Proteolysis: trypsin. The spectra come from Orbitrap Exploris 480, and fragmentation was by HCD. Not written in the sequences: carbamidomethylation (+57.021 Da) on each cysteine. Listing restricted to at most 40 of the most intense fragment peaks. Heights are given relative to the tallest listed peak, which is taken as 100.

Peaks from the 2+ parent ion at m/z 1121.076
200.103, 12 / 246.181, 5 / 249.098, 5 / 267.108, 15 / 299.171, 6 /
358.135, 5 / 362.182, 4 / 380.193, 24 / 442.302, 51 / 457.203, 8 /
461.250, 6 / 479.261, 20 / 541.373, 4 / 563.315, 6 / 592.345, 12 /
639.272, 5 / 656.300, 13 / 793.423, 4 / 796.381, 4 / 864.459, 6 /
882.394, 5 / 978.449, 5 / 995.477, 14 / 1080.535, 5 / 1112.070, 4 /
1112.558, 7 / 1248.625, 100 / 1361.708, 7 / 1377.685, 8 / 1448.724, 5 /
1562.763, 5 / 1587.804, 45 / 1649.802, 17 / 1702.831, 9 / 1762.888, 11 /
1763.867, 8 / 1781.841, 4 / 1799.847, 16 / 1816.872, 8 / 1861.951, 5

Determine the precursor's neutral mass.
Multiplying (m/z − 1.00728) by 2 gives a neutral mass of 2240.137 Da.

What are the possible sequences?
EHLVISNASCTTNCLVPVVK, 99%

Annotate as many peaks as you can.
- 246.181: y2
- 442.302: y4
- 541.373: y5
- 1377.685: y12
- 1448.724: y13
- 1562.763: y14
- 1649.802: y15
- 1762.888: y16
- 1861.951: y17
- 267.108: b2
- 380.193: b3
- 479.261: b4
- 592.345: b5
- 793.423: b7
- 864.459: b8
- 1799.847: b16
- 249.098: b2-H2O
- 362.182: b3-H2O
- 461.250: b4-H2O
- 1781.841: b16-H2O
- 1112.070: parent-H2O²⁺
- 1112.558: parent-NH3²⁺
Looks chimeric with: AQVQNDPEIPAGTEMVSTTVR [z=2] - b2 200.103, b3 299.171, y5 563.315, b6 656.300, b8 882.394, b9 995.477, y10 1080.535, y12 1248.625, y13 1361.708, y15 1587.804, y16 1702.831, y17 1816.872